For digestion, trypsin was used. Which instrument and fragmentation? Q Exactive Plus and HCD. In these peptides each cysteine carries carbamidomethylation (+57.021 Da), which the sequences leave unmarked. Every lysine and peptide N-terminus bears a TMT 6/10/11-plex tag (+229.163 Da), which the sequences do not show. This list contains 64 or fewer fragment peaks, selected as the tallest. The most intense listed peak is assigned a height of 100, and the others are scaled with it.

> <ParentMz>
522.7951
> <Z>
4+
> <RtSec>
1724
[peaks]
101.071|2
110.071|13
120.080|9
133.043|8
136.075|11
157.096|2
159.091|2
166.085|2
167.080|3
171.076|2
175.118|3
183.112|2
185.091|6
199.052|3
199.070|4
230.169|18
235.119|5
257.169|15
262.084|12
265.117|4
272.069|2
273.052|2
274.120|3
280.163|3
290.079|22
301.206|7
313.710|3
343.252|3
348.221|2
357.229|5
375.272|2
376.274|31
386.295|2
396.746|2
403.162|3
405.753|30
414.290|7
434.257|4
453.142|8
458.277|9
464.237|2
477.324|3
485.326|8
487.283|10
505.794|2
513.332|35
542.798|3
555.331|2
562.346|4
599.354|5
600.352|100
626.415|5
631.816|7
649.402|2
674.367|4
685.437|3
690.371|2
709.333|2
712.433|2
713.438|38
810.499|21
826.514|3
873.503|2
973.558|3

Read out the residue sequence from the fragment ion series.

Neutral precursor mass: 2087.151 Da, from m/z 522.7951 at charge 4+.

Series: y; read from: C-terminus; start: water plus a proton (19.018):
y1 376.274: +357.256 = K(+229.16)
y2 513.332: +137.058 = H
y3 626.415: +113.083 = L/I
y5 810.499: +184.084 = a gap consistent with P + S
y6 973.558: +163.059 = Y
The gap from the last y ion to the whole peptide (MH+) is 1114.60, which corresponds to a stretch of undetermined residues

The b series is read from the N-terminus and starts from a proton (1.007):
b1 301.206: +300.199 = A with the terminal +229.16
b2 414.290: +113.084 = L/I
b3 485.326: +71.036 = A
b4 600.352: +115.026 = D
b5 713.438: +113.086 = L/I
b6 826.514: +113.076 = L/I

From b 826.514, y 973.558 and the neutral mass: 289.09 = a stretch of undetermined residues

Reading, N- to C-terminus: ALADLL[gap 289.09]Y[gap 184.084]LHK (unresolved stretches are given as masses). Leu and Ile weigh the same, so both are written L.

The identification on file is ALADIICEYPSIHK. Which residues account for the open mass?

289.09: C[Carbamidomethyl]E, 289.073 by calculation
184.084: PS, 184.085 by calculation
Total: 2087.149 Da calculated, 2087.151 Da from the precursor.

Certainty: firm
Fragment matches: H immonium at 110.071, C(cam) immonium at 133.043, Y immonium at 136.075, int PS-28 at 157.096, int PS-18 at 167.080, int PS at 185.091, cleaved tag at 230.169, y2^2 at 257.169, int CE-28 at 262.084, int CE-18 at 272.069, int IC at 274.120, int CE at 290.079, b1 at 301.206, y3^2 at 313.710, y4-18^2 at 348.221, y4^2 at 357.229, y1 at 376.274, a2 at 386.295, y5-18^2 at 396.746, int ICE at 403.162, y5^2 at 405.753, b2 at 414.290, int CEY at 453.142, b3 at 485.326, y6^2 at 487.283, y2 at 513.332, y7-18^2 at 542.798, b4 at 600.352, y3 at 626.415, y8^2 at 631.816, a5 at 685.437, b5 at 713.438, y5 at 810.499, b6 at 826.514, y6 at 973.558